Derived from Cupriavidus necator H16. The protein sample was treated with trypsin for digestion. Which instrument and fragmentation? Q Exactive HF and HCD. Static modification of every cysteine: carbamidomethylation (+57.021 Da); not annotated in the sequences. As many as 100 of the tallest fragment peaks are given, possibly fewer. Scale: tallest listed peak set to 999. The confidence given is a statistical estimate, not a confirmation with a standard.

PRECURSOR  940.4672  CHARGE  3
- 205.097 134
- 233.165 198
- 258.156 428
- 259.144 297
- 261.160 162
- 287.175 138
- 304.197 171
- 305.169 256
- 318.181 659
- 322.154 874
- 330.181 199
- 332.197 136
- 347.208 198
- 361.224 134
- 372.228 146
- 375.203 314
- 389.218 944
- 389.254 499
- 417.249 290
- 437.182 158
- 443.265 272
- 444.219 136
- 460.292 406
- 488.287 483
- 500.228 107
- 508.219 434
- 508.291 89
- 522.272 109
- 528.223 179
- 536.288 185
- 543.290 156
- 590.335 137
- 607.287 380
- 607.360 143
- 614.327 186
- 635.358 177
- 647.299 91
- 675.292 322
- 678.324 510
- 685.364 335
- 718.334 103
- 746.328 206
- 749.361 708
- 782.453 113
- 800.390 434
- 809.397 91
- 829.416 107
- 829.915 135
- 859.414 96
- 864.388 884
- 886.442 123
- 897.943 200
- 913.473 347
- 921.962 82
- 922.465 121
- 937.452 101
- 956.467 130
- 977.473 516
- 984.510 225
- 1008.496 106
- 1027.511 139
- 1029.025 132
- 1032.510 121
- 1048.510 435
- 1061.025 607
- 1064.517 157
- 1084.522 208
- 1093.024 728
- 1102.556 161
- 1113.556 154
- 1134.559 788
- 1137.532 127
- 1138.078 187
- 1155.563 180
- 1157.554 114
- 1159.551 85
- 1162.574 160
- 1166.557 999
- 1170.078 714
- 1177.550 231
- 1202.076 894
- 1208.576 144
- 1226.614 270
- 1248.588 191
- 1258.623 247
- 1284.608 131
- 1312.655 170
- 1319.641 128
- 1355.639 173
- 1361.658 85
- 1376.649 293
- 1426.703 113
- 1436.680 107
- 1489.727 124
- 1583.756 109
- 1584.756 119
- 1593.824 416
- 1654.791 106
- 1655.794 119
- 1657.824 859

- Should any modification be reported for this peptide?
  Yes. To be listed: oxidation on M9 and oxidation on M27.

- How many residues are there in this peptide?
  Length: 28 residues.

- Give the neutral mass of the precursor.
  The expression (m/z − 1.00728) × 3 evaluates to 2818.380 Da.

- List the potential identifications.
  VGFLAFGSM[+15.9949]VHPALGAAEALDAAVADM[+15.9949]R
Confidence in the match: 0.99

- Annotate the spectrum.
  205.097 [int(GF)], 233.165 [int(FL-CO)], 258.156 [y2-CH4SO], 261.160 [int(FL)], 318.181 [int(GFL)], 322.154 [y2], 332.197 [int(FLA)], 389.218 [int(GFLA)], 389.254 [a4], 417.249 [b4], 437.182 [y3], 444.219 [y4-CH4SO], 460.292 [a5], 488.287 [b5], 508.219 [y4], 543.290 [y5-CH4SO], 607.287 [y5], 607.360 [a6], 614.327 [y6-CH4SO], 635.358 [b6], 678.324 [y6], 685.364 [y7-CH4SO], 749.361 [y7], 800.390 [y8-CH4SO], 829.416 [y17^2], 829.915 [y17^2 iso1], 864.388 [y8], 886.442 [b18^2], 897.943 [y18^2], 913.473 [y9-CH4SO], 921.962 [b19^2], 922.465 [b19^2 iso1], 977.473 [y9], 984.510 [y10-CH4SO], 1032.510 [y21-CH4SO^2], 1048.510 [y10], 1061.025 [y22-CH4SO^2], 1064.517 [y21^2], 1093.024 [y22^2], 1113.556 [y11-CH4SO], 1134.559 [y23-CH4SO^2], 1157.554 [y23-H2O^2], 1159.551 [y11-H2O], 1162.574 [b11], 1166.557 [y23^2], 1170.078 [y24-CH4SO^2], 1177.550 [y11], 1202.076 [y24^2], 1226.614 [y25-CH4SO^2], 1248.588 [y12], 1258.623 [y25^2], 1312.655 [b13-H2O], 1376.649 [y14], 1489.727 [y15], 1593.824 [y17-CH4SO], 1657.824 [y17]

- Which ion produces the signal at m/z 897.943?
  The peak at m/z 897.943 belongs to y18^2, i.e. the last 18 residues (HPALGAAEALDAAVADMR), charge 2+.

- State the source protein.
  1-deoxy-D-xylulose-5-phosphate synthase (dxs, Q0K860), residues 511 to 538.